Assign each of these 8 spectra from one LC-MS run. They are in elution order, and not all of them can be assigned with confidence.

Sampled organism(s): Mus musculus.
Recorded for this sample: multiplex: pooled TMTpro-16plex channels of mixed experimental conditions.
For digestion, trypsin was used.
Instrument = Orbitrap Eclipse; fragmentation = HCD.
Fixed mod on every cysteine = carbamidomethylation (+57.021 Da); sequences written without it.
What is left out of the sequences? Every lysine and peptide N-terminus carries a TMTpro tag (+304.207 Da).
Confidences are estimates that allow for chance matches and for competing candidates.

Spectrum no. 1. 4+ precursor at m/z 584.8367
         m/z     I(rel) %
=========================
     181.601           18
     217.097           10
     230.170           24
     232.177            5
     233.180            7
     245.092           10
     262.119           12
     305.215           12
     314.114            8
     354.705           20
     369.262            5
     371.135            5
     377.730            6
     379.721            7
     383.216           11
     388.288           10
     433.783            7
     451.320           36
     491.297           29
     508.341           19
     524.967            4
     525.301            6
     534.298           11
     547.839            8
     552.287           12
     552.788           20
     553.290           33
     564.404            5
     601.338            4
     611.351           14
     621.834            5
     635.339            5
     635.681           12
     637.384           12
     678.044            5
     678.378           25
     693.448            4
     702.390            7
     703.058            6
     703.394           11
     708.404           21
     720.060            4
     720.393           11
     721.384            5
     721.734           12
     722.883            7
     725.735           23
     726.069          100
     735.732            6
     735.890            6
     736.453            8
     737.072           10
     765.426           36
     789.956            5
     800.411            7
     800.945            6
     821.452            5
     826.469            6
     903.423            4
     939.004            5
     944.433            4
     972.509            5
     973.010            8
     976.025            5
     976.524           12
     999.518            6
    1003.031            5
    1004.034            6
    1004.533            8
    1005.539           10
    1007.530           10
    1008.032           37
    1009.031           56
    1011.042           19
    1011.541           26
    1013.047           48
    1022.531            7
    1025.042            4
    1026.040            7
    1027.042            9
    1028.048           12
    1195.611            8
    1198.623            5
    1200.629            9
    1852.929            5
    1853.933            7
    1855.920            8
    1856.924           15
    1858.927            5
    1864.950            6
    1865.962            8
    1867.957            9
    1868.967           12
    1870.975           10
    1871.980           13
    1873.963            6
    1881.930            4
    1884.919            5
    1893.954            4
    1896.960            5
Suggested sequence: KEDIAINGEVEGK with a sodium ion in place of a proton (+21.982 Da); the site is not settled
Assignment confidence: high
Marked peaks:
451.320 → y1
508.341 → y2
637.384 → y3
736.453 → y4
621.834 → y9^2
678.378 → y10^2
735.890 → y11^2
800.411 → y12^2
369.262 → b1^2
433.783 → b2^2
491.297 → b3^2
547.839 → b4^2
800.945 → b9^2
305.215 → intact tag

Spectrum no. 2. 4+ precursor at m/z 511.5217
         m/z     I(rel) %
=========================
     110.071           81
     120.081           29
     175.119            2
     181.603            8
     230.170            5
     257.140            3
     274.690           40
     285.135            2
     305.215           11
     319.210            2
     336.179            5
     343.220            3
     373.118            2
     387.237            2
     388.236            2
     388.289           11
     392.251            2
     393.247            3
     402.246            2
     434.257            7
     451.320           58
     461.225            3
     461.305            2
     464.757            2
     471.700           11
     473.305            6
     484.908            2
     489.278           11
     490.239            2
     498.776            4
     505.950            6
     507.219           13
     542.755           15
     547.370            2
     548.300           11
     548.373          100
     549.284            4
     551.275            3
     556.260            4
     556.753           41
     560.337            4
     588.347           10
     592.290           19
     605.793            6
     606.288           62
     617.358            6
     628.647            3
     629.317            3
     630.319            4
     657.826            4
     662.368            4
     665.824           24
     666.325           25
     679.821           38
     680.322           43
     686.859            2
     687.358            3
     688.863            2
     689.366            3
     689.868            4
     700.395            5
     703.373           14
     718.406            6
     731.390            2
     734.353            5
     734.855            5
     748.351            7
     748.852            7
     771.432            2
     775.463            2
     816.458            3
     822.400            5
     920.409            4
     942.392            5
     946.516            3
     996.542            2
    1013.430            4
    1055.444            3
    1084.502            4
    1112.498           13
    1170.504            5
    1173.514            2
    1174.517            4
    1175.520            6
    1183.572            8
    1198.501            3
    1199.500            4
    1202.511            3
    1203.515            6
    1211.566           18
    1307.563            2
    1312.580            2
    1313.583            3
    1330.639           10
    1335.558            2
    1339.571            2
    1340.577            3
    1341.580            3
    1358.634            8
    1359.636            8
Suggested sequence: ENPCDAVVFHPK with a sodium ion in place of a proton (+21.982 Da); the site is not settled
Assignment confidence: high
Marked peaks:
451.320 → y1
548.373 → y2
274.690 → y2^2
343.220 → y3^2
434.257 → b1
548.300 → b2
942.392 → b5
1013.430 → b6
1112.498 → b7
1211.566 → b8
1358.634 → b9
748.351 → b10^2
617.358 → a3
1084.502 → a7
1183.572 → a8
1330.639 → a9
110.071 → H immonium
120.081 → F immonium
305.215 → intact tag
748.852 → b10^2 M+1
1359.636 → b9 M+1

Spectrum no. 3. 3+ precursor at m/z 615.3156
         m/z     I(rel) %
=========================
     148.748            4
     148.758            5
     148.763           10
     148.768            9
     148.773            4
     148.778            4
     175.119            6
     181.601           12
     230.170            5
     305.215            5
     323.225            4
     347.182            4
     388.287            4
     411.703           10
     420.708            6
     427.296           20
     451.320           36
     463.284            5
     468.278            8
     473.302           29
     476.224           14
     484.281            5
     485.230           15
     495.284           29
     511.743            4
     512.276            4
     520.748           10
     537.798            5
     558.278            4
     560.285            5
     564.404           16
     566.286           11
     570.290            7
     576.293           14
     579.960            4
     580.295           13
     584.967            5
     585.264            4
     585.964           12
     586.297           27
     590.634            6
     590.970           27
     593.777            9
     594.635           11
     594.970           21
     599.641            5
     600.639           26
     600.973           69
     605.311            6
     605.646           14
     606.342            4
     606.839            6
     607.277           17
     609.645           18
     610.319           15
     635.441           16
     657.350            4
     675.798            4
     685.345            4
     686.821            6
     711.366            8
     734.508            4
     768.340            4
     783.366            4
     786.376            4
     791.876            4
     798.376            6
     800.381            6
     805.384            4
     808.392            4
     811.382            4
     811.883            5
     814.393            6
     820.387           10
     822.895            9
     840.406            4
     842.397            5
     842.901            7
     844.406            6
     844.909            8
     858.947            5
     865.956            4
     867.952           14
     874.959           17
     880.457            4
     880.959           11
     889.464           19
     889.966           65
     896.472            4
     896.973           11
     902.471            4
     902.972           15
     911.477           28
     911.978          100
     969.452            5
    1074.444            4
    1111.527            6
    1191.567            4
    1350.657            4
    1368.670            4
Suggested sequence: no reliable match

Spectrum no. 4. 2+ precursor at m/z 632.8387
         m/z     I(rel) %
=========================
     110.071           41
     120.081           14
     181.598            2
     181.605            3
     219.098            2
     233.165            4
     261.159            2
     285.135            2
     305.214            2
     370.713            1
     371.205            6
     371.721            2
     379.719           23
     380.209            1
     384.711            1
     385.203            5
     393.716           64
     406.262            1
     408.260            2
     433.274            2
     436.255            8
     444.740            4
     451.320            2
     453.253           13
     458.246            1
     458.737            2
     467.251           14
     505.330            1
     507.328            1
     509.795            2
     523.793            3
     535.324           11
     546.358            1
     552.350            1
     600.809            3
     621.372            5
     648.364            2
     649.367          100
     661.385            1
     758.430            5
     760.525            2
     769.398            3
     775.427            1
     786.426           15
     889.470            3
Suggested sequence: MVNHFIAE
Assignment confidence: high
Marked peaks:
219.098 → y2
436.255 → b1
535.324 → b2
649.367 → b3
786.426 → b4
393.716 → b4^2
467.251 → b5^2
523.793 → b6^2
769.398 → b4-NH3
384.711 → b4-H2O^2
385.203 → b4-NH3^2
458.246 → b5-H2O^2
458.737 → b5-NH3^2
408.260 → a1
507.328 → a2
621.372 → a3
758.430 → a4
233.165 → internal FI-CO
261.159 → internal FI
285.135 → internal HF
110.071 → H immonium
120.081 → F immonium
305.214 → intact tag

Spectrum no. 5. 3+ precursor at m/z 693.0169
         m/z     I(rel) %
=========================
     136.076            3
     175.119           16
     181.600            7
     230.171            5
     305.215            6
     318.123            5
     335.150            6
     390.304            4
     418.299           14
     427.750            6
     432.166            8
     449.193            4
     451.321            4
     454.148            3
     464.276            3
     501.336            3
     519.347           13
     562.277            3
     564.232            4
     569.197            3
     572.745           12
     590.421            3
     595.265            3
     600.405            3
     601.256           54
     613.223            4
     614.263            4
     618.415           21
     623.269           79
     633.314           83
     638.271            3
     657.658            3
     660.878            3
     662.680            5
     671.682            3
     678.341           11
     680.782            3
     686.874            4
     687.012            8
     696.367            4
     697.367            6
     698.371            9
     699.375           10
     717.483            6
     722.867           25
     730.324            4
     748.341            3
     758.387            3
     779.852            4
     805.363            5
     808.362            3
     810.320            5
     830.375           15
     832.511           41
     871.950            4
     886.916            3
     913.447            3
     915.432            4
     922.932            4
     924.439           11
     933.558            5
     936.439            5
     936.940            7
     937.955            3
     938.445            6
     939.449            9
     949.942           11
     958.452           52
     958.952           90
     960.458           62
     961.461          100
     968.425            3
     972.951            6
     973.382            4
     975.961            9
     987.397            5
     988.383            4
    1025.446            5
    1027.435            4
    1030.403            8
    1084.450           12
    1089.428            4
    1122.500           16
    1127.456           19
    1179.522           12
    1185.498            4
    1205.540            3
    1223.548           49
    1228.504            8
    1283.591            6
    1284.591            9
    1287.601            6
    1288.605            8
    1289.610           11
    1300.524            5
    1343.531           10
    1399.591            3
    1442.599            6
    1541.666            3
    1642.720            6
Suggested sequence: unidentified

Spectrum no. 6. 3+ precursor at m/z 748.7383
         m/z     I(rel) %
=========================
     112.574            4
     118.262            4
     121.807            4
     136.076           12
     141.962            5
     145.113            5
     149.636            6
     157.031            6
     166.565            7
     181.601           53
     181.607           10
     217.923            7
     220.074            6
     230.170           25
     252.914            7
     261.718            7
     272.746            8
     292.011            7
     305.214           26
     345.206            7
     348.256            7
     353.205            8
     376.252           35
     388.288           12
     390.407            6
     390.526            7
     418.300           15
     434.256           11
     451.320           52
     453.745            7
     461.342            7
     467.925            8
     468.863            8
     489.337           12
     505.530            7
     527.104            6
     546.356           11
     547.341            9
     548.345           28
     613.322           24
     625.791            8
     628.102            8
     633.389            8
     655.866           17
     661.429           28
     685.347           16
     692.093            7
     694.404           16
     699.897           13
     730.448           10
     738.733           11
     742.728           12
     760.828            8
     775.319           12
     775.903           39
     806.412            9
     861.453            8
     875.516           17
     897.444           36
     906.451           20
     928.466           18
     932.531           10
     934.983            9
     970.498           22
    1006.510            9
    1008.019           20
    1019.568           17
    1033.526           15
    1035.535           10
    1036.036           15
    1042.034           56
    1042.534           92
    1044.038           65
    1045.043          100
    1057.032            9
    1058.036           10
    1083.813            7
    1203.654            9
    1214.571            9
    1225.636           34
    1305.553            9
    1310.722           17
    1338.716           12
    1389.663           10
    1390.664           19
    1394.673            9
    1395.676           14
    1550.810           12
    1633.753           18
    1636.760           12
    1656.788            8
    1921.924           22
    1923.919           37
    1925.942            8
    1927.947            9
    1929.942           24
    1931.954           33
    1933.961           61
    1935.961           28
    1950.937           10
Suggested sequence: ALGSLEGSPSLPDQDK + a sodium ion in place of a proton (+21.982 Da) (site open)
Assignment confidence: high
Marked peaks:
451.320 → y1
694.404 → y3
928.466 → y5
1225.636 → y8
613.322 → y8^2
685.347 → y10^2
806.412 → y12^2
934.983 → y15^2
376.252 → b1
489.337 → b2
546.356 → b3
633.389 → b4
875.516 → b6
932.531 → b7
1019.568 → b8
1203.654 → b10
1550.810 → b13
348.256 → a1
461.342 → a2
742.728 → precursor-H2O^3
305.214 → intact tag

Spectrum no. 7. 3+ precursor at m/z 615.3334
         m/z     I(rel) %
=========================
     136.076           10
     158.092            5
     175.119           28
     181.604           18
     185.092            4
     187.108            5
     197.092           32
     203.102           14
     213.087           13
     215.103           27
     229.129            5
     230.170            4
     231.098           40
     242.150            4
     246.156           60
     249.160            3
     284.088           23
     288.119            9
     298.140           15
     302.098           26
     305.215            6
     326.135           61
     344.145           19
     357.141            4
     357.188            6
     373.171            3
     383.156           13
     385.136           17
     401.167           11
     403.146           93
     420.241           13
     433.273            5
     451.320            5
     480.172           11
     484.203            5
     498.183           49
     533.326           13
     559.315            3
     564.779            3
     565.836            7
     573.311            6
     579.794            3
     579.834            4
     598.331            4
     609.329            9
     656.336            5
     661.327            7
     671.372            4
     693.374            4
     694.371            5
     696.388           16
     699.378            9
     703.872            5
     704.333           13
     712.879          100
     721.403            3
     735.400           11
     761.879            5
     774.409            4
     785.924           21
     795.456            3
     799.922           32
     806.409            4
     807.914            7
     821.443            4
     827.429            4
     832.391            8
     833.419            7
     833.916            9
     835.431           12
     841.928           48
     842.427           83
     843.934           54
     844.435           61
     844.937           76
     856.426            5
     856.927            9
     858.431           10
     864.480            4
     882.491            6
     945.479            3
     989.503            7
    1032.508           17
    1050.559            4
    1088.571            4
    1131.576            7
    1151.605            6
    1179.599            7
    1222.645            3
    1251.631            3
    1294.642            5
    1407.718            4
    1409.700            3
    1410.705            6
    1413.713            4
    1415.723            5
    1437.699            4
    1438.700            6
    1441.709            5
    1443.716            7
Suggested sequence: no reliable match

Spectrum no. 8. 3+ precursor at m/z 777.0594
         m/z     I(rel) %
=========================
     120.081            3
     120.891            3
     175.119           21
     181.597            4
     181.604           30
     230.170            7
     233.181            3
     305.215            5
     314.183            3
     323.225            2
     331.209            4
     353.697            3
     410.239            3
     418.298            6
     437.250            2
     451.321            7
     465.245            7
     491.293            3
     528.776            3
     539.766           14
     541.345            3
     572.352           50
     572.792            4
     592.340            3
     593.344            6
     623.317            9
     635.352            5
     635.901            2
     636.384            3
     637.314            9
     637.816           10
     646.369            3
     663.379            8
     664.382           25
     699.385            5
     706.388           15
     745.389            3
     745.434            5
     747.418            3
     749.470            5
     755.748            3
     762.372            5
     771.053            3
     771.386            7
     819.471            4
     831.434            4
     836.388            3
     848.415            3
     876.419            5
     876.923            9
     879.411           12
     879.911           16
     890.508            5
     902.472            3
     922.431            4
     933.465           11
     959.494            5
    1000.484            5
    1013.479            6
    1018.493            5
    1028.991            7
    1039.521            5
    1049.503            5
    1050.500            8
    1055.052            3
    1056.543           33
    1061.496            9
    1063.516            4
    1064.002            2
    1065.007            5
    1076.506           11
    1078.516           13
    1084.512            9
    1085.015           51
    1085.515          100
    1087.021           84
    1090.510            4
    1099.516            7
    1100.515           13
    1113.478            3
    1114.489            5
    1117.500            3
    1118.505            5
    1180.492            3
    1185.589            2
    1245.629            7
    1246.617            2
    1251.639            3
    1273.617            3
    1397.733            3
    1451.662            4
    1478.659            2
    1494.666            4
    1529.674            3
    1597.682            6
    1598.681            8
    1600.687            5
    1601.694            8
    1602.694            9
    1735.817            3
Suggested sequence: CIGAIAMTEPGAGSDLQGVR and a sodium ion in place of a proton (+21.982 Da), position not fixed by the fragments
Assignment confidence: high
Marked peaks:
175.119 → y1
331.209 → y3
572.352 → y5
831.434 → y8
902.472 → y9
959.494 → y10
1056.543 → y11
528.776 → y11^2
876.419 → y18^2
465.245 → b1
635.352 → b3
706.388 → b4
819.471 → b5
890.508 → b6
1273.617 → b9
314.183 → y3-NH3
1039.521 → y11-NH3
437.250 → a1
1245.629 → a9
771.053 → precursor-H2O^3
771.386 → precursor-NH3^3
305.215 → intact tag
876.923 → y18^2 M+1